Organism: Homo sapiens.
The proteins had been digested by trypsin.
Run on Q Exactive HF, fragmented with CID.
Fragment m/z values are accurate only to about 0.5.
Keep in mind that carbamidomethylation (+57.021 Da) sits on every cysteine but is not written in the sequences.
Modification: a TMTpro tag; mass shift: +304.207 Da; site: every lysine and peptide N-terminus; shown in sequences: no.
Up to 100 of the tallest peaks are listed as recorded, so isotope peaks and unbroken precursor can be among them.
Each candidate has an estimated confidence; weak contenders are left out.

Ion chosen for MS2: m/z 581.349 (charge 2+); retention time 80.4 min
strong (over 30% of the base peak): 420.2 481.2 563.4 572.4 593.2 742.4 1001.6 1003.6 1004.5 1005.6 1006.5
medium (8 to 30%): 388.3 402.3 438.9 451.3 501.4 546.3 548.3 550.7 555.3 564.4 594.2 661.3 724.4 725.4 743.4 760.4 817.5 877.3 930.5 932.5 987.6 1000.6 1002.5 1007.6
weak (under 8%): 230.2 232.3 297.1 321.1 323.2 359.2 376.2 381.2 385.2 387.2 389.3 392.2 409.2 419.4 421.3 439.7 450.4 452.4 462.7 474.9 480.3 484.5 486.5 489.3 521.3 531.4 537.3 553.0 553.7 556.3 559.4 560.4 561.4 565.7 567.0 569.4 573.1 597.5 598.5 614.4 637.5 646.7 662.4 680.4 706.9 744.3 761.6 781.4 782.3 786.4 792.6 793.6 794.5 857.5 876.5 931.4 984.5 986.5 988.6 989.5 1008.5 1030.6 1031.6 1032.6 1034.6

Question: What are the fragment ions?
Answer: y2 +GR = 232.3; y4 +GL = 402.3; y5 +V = 501.4; y6 +L = 614.4; y7 +Q = 742.4; b1 +D = 420.2; b2 +Q = 548.3; b3 +L = 661.3; b4 +V = 760.4; b5 +G = 817.5; b6 +L = 930.5; b7 +G = 987.6; y4-NH3 = 385.2; y7-H2O = 724.4; y7-NH3 = 725.4; a1 = 392.2; prec-H2O++ = 572.4; b1 M+1 = 421.3; b3 M+1 = 662.4; b4 M+1 = 761.6; b6 M+1 = 931.4; b7 M+1 = 988.6

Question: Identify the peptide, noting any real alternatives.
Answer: DQLVGLGR
Posterior probability: 99%

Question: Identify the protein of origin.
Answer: Elongator complex protein 1 (ELP1, O95163), residues 1043 to 1050.